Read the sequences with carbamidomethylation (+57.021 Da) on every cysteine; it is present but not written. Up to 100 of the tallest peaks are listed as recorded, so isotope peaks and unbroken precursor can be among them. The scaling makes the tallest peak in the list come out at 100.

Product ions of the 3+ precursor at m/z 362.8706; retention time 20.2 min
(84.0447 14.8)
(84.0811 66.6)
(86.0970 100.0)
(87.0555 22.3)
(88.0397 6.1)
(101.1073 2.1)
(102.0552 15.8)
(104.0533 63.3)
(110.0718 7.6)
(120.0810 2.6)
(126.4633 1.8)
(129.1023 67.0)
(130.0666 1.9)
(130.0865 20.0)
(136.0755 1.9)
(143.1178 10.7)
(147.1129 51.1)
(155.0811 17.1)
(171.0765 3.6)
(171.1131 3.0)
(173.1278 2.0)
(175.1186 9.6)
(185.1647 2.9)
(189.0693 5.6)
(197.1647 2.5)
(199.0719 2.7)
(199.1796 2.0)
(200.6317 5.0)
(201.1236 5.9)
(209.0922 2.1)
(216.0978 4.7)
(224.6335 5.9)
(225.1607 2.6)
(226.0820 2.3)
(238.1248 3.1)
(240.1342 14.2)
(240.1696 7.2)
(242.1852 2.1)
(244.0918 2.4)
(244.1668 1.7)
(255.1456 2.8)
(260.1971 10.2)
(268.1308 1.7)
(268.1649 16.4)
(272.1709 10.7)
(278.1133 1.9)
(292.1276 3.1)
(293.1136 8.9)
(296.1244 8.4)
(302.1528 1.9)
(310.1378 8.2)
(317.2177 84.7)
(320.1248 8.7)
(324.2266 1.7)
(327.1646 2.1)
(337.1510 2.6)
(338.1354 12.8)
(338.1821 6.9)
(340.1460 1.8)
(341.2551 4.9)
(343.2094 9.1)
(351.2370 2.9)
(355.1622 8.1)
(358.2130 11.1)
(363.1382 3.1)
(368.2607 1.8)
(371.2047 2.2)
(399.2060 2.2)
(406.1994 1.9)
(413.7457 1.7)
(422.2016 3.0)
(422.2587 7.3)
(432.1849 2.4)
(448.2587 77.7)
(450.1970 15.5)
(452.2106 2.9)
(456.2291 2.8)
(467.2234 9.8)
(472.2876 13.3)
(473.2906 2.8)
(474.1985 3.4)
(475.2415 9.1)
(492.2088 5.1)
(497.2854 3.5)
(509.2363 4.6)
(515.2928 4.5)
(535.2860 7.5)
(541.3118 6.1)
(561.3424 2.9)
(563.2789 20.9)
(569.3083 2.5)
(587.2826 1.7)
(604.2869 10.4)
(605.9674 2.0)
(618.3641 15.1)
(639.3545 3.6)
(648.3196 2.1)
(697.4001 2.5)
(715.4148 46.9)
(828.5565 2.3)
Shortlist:
#1 NEKPGLMGLK, very high, 99%
Modified residues: none; Monoisotopic mass: 1085.5903 Da; Bonds covered: 8 of 9; From protein: Glutathione peroxidase (SMACR_06594, A0A8S8ZXK0); Residues: 175-184
Annotation: 84.0447 = imm E-H2O, 84.0811 = imm K-NH3, 86.0970 = imm L/I, 87.0555 = a1, 101.1073 = imm K, 102.0552 = imm E, 104.0533 = imm M, 129.1023 = y1-H2O, 130.0865 = y1-NH3, 143.1178 = internal GL-CO, 147.1129 = y1, 155.0811 = internal PG, 171.1131 = internal GL, 189.0693 = internal MG, 216.0978 = a2, 224.6335 = y4(2+), 226.0820 = b2-H2O, 242.1852 = y2-H2O, 244.0918 = b2, 260.1971 = y2, 268.1649 = internal PGL, 302.1528 = internal GLM, 317.2177 = y3, 355.1622 = b3-NH3, 358.2130 = y7(2+), 399.2060 = internal PGLM, 413.7457 = y8-NH3(2+), 422.2587 = y8(2+), 448.2587 = y4, 452.2106 = b4-NH3, 456.2291 = internal PGLMG, 509.2363 = b5-NH3, 561.3424 = y5, 569.3083 = internal PGLMGL, 618.3641 = y6, 639.3545 = b6, 715.4148 = y7

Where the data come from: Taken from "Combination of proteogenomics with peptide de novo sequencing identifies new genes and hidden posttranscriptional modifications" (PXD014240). Organism(s): Sordaria macrospora. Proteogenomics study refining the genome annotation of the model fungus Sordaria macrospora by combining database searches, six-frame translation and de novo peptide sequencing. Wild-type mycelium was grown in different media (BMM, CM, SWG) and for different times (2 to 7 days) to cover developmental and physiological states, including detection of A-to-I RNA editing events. The protease here was trypsin.